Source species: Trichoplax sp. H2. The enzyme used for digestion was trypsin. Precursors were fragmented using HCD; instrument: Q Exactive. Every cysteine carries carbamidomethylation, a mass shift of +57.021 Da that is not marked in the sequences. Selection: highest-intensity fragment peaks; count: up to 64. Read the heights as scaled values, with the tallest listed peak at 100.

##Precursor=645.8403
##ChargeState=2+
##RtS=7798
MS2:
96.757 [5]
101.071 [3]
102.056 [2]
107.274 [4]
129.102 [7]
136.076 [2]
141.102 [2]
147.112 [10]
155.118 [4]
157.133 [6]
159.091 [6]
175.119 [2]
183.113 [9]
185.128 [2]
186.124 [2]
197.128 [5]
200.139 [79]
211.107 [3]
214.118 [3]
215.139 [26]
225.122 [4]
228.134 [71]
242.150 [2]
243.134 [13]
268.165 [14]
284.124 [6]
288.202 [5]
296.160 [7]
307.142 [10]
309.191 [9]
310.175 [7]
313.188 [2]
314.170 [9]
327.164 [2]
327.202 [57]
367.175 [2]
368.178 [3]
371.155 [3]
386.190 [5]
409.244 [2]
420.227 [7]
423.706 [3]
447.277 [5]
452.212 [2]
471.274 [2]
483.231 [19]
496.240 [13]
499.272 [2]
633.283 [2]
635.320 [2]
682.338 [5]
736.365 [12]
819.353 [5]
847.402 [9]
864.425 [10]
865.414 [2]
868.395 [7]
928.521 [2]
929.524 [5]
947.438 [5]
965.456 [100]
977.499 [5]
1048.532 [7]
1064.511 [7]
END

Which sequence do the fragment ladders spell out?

Taking the precursor at m/z 645.8403 with its charge of 2+, we get a neutral mass of 1289.666 Da.

Beginning at water plus a proton (19.018), read the y ions from the C-terminus:
y1 147.112: +128.094 = K
y2 307.142: +160.030 = C(+57.02)
y3 420.227: +113.085 = L/I
y5 635.320: +215.093 = a gap that fits N + T, or Q + S (order open)
y6 736.365: +101.045 = T
y7 864.425: +128.060 = Q
y8 977.499: +113.074 = L/I
y9 1048.532: +71.033 = A
From the last y ion up to MH+: 242.14 = a gap that fits E + L/I, or K + N (order open)

b ions: N-terminus first, starting mass one proton (1.007):
b2 243.134: +242.127 = a gap that fits E + L/I, or K + N (order open)
b3 314.170: +71.036 = A

Partial sequence: [242.127 Da]ALQT[215.093 Da]LCK. L = Leu or Ile.

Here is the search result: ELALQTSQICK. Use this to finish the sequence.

242.127 = EL (calculated 242.127)
215.093 = SQ (calculated 215.091)
Calculated mass 1289.665 Da; observed 1289.666 Da.

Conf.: almost certain
Identified fragments:
147.112 y1
307.142 y2
420.227 y3
635.320 y5
736.365 y6
864.425 y7
977.499 y8
1048.532 y9
243.134 b2
314.170 b3
129.102 y1-H2O
847.402 y7-NH3
423.706 y7-H2O^2
225.122 b2-H2O
296.160 b3-H2O
409.244 b4-H2O
102.056 a1
215.139 a2
313.188 internal-ALQ
101.071 imm Q
Another precursor seems to contribute: NLVPGESVYGEK (2+), giving b2 228.134, b3 327.202, y4 496.240, y6 682.338, y9 965.456